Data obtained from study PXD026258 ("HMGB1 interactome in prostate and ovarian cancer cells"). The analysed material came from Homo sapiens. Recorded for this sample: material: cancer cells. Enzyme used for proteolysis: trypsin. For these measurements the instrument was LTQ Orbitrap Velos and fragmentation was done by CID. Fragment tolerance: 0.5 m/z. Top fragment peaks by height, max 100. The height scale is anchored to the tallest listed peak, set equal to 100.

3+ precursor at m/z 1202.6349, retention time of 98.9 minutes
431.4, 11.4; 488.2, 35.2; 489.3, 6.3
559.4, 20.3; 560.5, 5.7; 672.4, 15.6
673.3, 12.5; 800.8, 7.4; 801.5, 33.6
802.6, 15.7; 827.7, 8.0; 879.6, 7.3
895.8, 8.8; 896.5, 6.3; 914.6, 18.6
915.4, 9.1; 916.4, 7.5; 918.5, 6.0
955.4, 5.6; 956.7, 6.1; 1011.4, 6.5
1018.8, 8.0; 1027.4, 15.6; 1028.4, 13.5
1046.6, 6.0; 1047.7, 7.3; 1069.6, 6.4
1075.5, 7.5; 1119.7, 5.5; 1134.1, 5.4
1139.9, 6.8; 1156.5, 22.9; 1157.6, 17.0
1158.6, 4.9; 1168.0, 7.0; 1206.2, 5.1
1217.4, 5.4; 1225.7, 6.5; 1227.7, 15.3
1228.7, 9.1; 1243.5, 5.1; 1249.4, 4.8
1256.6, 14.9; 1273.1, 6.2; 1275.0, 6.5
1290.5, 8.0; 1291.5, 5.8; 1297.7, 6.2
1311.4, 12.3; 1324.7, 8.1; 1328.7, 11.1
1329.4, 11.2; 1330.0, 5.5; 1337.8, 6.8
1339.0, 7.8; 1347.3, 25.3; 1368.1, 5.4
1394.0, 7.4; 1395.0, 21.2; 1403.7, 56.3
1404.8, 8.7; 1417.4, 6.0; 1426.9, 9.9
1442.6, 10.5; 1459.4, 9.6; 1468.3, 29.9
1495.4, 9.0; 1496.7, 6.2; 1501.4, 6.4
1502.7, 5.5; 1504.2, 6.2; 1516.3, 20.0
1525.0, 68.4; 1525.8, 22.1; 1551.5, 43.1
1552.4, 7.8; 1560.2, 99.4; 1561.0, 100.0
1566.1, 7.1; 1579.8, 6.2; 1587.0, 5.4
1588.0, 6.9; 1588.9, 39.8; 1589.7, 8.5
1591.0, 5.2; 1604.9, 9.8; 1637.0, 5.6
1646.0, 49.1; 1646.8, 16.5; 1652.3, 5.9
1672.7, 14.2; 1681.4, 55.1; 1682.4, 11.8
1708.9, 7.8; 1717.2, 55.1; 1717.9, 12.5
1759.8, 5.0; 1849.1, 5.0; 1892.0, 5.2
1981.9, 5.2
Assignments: {"y4": 431.4, "y5 +G": 488.2, "y6 +A": 559.4, "y7 +L": 672.4, "y8 +E": 801.5, "y9 +L": 914.6, "y11 +EI": 1156.5, "y12 +A": 1227.7, "y13 +T": 1328.7, "y15 +YL": 1604.9, "b9": 918.5, "b11 +GA": 1046.6, "b18": 1759.8, "b27^2": 1403.7, "b30^2 +ELA": 1560.2, "y9-18": 896.5, "y33-18^2": 1708.9, "b26-18^2": 1337.8, "y5 13C": 489.3, "y6 13C": 560.5, "y8 13C": 802.6, "y9 13C": 915.4, "y11 13C": 1157.6, "y12 13C": 1228.7}
Putative peptide: GNYAERVGAGAPVYLAAVLEYLTAEILELAGNAAR
Confidence in the match: fairly high, 90%
Mods: none
Chemical formula: C162H257N43O50
Theoretical neutral mass: 3604.8889 Da
Intensity explained: 30%
Cleavages seen: 13 of 34
Order not shown by the fragments: G1-A9, G10-A11, P12-V18, L19-E20, Y21-L22, E25-I26, N32-R35